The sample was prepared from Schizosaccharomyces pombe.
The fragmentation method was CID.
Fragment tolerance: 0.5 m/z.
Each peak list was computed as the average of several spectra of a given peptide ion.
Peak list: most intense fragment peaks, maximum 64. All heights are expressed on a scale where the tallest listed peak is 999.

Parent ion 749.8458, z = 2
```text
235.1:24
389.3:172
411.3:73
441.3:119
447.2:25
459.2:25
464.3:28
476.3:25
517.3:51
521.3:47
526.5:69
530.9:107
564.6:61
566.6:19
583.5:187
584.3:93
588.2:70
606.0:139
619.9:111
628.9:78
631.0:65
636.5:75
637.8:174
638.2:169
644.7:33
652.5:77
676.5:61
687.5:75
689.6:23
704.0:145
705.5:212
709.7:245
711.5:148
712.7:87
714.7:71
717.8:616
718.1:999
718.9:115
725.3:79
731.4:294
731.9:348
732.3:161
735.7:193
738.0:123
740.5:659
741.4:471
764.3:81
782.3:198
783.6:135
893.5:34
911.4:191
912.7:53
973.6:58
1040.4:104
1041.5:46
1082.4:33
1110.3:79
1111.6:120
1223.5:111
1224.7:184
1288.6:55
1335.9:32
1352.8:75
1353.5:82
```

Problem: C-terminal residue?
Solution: Lysine (K)

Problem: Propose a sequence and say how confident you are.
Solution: E(pyro)LSM(ox)EEAQGHLEK
Confidence in the match: confident, 99%

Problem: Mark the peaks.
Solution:
389.3 → y3
526.5 → y4
583.5 → y5
711.5 → y6
782.3 → y7
911.4 → y8
1040.4 → y9
637.8 → y11 2+
459.2 → b4
588.2 → b5
973.6 → b9
1223.5 → b11
1352.8 → b12
893.5 → y8-H2O
441.3 → b4-H2O
740.5 → precursor-H2O 2+
1041.5 → y9 isotope

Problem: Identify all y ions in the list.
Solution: y3, y4, y5, y6, y7, y8, y9 and y11.

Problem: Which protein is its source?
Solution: Probable prefoldin subunit 3 (SPAC3H8.07c, Q10143), residues 19 to 31.

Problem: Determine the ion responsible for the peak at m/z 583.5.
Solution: That's y5 at m/z 583.5, in other words the last 5 residues (GHLEK), charge 1+.